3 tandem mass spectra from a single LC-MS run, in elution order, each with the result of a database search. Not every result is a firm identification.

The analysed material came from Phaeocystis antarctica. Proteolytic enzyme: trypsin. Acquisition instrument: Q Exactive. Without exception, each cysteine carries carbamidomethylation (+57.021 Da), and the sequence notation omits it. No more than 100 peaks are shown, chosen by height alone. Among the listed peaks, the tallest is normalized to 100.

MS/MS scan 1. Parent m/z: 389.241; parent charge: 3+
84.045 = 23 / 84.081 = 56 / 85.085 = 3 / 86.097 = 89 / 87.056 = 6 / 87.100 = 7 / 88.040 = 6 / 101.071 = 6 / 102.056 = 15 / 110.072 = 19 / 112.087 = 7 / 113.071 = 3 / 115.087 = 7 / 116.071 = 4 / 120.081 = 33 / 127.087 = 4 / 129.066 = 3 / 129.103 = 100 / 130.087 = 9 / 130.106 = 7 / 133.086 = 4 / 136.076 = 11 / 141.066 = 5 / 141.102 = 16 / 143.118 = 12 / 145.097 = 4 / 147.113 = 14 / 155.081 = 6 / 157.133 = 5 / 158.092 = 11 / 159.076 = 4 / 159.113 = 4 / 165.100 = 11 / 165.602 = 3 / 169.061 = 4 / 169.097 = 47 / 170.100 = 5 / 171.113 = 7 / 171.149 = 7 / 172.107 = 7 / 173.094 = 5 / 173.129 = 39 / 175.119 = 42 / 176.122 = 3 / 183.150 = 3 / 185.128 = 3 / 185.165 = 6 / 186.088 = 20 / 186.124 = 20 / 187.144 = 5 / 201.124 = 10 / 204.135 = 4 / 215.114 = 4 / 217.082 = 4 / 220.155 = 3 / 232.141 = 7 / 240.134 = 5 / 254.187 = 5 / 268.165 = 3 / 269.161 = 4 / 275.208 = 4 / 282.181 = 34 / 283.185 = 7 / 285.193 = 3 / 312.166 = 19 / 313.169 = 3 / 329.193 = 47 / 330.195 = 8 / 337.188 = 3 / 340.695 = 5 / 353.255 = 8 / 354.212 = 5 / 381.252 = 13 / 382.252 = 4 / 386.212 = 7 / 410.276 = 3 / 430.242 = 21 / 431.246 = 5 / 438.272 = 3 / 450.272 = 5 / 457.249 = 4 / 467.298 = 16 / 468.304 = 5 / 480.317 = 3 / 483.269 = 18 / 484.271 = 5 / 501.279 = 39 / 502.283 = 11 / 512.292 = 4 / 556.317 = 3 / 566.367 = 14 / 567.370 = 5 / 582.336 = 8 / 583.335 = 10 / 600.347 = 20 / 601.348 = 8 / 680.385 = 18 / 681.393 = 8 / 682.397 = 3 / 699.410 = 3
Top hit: GKPAIVVATPGR
Confidence: 0.99
Peak labels:
175.119 y1+
232.141 y2+
329.193 y3+
165.100 y3++
430.242 y4+
501.279 y5+
600.347 y6+
699.410 y7+
186.124 b2+
354.212 b4+
467.298 b5+
566.367 b6+
158.092 y1-NH3+
215.114 y2-NH3+
312.166 y3-NH3+
483.269 y5-H2O+
582.336 y6-H2O+
169.097 b2-NH3+
133.086 b3-H2O++
337.188 b4-NH3+
450.272 b5-NH3+
127.087 PG-CO internal
143.118 VA-CO internal
145.097 AT-CO internal
155.081 PG internal
157.133 AI-CO internal
171.113 VA internal
173.094 AT internal
185.128 AI internal
282.181 PAI internal
381.252 PAIV internal
410.276 KPAI internal
480.317 PAIVV internal
84.081 imm(K-NH3)
86.097 imm(L/I)
112.087 imm(R-NH3)
85.085 imm(K-NH3) 13C
87.100 imm(L/I) 13C
165.602 y3++ 13C
170.100 b2-NH3+ 13C
176.122 y1+ 13C
283.185 PAI internal 13C
313.169 y3-NH3+ 13C
330.195 y3+ 13C
382.252 PAIV internal 13C
431.246 y4+ 13C
468.304 b5+ 13C
484.271 y5-H2O+ 13C
502.283 y5+ 13C
567.370 b6+ 13C
601.348 y6+ 13C

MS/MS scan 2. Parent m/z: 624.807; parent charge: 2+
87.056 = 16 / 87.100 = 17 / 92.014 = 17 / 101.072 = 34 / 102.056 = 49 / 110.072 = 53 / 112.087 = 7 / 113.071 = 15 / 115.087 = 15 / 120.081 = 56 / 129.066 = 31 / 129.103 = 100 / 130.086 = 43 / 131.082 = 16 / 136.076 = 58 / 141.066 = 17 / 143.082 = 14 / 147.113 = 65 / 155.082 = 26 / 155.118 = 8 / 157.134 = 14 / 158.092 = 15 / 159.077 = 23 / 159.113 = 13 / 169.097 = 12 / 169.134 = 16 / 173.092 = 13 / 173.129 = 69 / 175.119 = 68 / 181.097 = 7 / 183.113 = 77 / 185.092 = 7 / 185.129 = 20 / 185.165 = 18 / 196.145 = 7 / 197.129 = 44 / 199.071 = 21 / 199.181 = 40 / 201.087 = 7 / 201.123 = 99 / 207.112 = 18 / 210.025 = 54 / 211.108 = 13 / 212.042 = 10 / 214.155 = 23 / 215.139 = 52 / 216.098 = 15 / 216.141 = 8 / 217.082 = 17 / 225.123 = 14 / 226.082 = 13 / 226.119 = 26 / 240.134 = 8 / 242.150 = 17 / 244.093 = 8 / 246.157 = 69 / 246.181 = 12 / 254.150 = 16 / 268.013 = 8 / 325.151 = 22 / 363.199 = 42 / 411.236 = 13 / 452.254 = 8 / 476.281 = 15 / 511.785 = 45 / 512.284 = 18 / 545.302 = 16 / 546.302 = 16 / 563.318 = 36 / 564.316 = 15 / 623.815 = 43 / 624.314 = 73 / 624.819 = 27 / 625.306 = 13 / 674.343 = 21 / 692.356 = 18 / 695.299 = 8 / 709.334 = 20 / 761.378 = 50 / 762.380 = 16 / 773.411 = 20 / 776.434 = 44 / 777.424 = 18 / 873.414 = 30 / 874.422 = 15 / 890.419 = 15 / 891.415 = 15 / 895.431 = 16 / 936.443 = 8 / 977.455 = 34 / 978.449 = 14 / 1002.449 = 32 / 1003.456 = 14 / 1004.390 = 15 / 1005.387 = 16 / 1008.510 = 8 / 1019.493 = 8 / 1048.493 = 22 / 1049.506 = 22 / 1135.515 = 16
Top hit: LSASESELADAR
Confidence: 0.99
Peak labels:
175.119 y1+
246.157 y2+
545.302 y5+
674.343 y6+
761.378 y7+
890.419 y8+
977.455 y9+
1048.493 y10+
1135.515 y11+
201.123 b2+
158.092 y1-NH3+
183.113 b2-H2O+
254.150 b3-H2O+
173.129 a2+
102.056 imm(E)
112.087 imm(R-NH3)
762.380 y7+ 13C
891.415 y8+ 13C

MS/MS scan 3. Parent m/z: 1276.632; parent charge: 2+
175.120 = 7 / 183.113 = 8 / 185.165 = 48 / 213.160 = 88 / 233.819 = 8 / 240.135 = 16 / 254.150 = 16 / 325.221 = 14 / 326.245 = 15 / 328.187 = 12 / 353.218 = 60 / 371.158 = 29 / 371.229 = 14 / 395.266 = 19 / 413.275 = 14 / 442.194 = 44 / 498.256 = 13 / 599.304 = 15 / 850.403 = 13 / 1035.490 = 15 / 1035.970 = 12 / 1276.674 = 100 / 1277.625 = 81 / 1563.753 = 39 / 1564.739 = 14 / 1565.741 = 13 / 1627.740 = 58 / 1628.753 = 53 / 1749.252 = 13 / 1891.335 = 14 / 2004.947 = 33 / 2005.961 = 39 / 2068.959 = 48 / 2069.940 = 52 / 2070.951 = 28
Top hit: VIISAPSADAPMFVM[Oxidation]GVNHTSYTK
Confidence: 0.70
Close rivals: VIISAPSADAPM[Oxidation]FVMGVNHTSYTK (confidence 0.15)
Too few site-determining ions to place the modification firmly.
Peak labels for the leading candidate:
498.256 y4+
599.304 y5+
850.403 y7+
2068.959 y19+
213.160 b2+
326.245 b3+
413.275 b4+
1563.753 y14-CH4SO+
2004.947 y19-CH4SO+
395.266 b4-H2O+
185.165 a2+
371.158 PSAD internal
442.194 PSADA internal
2005.961 y19-CH4SO+ 13C